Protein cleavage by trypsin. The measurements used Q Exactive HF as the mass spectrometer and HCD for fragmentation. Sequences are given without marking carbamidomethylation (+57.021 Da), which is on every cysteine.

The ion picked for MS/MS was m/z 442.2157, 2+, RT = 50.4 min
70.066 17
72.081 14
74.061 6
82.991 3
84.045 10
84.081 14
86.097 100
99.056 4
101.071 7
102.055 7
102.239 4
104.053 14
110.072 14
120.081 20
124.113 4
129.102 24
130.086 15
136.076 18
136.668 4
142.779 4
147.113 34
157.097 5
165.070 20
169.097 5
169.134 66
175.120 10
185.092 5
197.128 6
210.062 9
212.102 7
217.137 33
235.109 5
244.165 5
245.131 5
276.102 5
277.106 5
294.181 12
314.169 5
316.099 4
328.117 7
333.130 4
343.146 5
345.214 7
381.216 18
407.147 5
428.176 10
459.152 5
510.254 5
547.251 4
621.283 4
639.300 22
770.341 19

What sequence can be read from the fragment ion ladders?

The precursor, m/z 442.2157 with charge state 2+, has neutral mass 882.417 Da.

Series: y; read from: C-terminus; start: water plus a proton (19.018):
y1 147.113: +128.095 = K
y2 294.181: +147.068 = F
y3 381.216: +87.035 = S
y4 510.254: +129.038 = E
y5 639.300: +129.046 = E
y6 770.341: +131.041 = M
Last y ion to MH+: 113.08 = L/I

Spectrum assigned to LMEESFK (calc. 882.416 Da). The steps do not tell L from I, so the letters chosen there are not shown by the ladders.

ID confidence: 99%
Fragment assignments:
147.113,y1 +K
294.181,y2 +F
381.216,y3 +S
510.254,y4 +E
639.300,y5 +E
770.341,y6 +M
245.131,b2 +LM
129.102,y1-H2O
130.086,y1-NH3
621.283,y5-H2O
217.137,a2
235.109,internal SF
84.045,immonium E-H2O
84.081,immonium K-NH3
86.097,immonium L/I
102.055,immonium E
104.053,immonium M
120.081,immonium F